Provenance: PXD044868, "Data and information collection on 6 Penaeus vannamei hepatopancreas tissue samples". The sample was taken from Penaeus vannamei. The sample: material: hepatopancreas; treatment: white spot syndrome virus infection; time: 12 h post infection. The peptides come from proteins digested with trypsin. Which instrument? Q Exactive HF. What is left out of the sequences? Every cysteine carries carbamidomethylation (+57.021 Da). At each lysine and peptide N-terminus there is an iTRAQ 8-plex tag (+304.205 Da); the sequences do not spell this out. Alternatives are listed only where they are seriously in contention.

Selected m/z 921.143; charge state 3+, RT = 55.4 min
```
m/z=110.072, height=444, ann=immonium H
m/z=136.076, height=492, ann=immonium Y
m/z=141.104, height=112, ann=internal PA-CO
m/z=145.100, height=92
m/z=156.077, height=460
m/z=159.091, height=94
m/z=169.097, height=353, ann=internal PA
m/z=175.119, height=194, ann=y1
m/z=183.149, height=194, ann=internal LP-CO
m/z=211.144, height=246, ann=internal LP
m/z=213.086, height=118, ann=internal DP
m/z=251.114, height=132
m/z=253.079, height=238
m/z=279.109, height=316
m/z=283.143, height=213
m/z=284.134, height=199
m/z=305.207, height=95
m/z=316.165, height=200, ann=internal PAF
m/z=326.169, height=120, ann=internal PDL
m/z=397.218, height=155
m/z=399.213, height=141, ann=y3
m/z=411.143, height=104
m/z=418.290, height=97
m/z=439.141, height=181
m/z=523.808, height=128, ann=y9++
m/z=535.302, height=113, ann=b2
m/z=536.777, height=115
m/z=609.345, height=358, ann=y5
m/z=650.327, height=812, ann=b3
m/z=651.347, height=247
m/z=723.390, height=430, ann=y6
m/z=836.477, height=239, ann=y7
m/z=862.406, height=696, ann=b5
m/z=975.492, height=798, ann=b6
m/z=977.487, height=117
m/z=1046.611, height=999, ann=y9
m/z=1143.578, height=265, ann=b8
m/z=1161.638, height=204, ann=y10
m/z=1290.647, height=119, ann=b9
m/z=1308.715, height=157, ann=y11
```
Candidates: {"TEDPDLPAFYFDPLINPISHR": 0.99}
Modified residues: only the fixed ones
Monoisotopic mass: 2760.4066 Da
From protein: Pre-mRNA-processing-splicing factor 8 (C7M84_019364, A0A3R7NNY0)
Location: 312-332
Species: Penaeus vannamei
Residues whose order the peaks leave open: T1-E2, P4-D5, P7-A8, P13-L14, P17-I18, S19-H20